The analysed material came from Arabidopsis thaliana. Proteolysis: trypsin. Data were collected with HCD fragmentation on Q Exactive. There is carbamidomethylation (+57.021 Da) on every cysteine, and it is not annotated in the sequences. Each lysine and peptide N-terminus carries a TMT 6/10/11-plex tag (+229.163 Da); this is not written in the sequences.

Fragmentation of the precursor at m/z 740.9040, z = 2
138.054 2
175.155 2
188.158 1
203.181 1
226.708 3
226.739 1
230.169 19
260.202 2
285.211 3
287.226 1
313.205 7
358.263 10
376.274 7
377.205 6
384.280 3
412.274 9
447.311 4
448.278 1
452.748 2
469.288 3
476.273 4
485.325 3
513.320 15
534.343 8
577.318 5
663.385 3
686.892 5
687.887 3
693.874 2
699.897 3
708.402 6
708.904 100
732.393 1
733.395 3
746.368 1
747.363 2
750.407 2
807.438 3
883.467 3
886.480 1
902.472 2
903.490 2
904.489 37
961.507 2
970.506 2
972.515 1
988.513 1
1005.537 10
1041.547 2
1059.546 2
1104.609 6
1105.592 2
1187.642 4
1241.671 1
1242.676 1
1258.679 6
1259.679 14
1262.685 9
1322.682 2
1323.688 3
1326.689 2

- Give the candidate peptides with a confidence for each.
  M[Oxidation]VTPGSESAK [almost certain]

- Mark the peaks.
  230.169 (whole tag); 358.263 (y1-H2O); 376.274 (y1); 377.205 (b1); 412.274 (b2-CH4SO); 447.311 (y2); 448.278 (a2); 452.748 (y7++); 476.273 (b2); 513.320 (b3-CH4SO); 534.343 (y3); 577.318 (b3); 663.385 (y4); 708.904 (precursor-CH4SO++); 732.393 (precursor-NH3++); 733.395 (y5-NH3); 807.438 (y6); 883.467 (b7-CH4SO); 886.480 (y7-H2O); 904.489 (y7); 970.506 (b8-CH4SO); 988.513 (y8-NH3); 1005.537 (y8); 1041.547 (b9-CH4SO); 1104.609 (y9)

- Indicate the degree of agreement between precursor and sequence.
  The computed m/z is 740.9077; the error is therefore -5.0 ppm.

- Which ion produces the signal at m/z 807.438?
  m/z 807.438 = y6; the last 6 residues (GSESAK), charge 1+.

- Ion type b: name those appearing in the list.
  b1, b2 and b3.